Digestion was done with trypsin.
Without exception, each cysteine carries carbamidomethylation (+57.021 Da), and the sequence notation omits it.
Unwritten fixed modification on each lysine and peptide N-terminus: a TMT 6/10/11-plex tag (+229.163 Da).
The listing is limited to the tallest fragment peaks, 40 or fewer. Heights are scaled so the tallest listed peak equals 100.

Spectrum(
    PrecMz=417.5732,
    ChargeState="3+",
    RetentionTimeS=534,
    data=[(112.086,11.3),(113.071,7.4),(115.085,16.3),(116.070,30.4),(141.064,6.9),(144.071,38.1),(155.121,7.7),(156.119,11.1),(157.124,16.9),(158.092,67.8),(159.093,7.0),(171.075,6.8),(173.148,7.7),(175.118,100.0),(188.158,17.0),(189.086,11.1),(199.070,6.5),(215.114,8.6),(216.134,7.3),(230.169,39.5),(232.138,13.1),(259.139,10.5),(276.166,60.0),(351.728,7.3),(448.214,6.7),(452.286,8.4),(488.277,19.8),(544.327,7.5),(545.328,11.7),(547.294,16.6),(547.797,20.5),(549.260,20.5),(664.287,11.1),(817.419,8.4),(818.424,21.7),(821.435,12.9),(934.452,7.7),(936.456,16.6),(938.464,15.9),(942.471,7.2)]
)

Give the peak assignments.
[(175.118, "y1"), (276.166, "y2"), (448.214, "y4"), (549.260, "y5"), (664.287, "y6"), (351.728, "b2^2+"), (488.277, "b5^2+"), (158.092, "y1-NH3"), (259.139, "y2-NH3"), (112.086, "imm R-NH3"), (230.169, "whole tag"), (159.093, "y1-NH3 iso1")]

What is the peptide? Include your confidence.
KDTGDTR, near certain

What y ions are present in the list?
y1, y2, y4, y5 and y6.

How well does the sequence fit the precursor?
Calculated m/z 417.5750 implies an error of -4.3 ppm.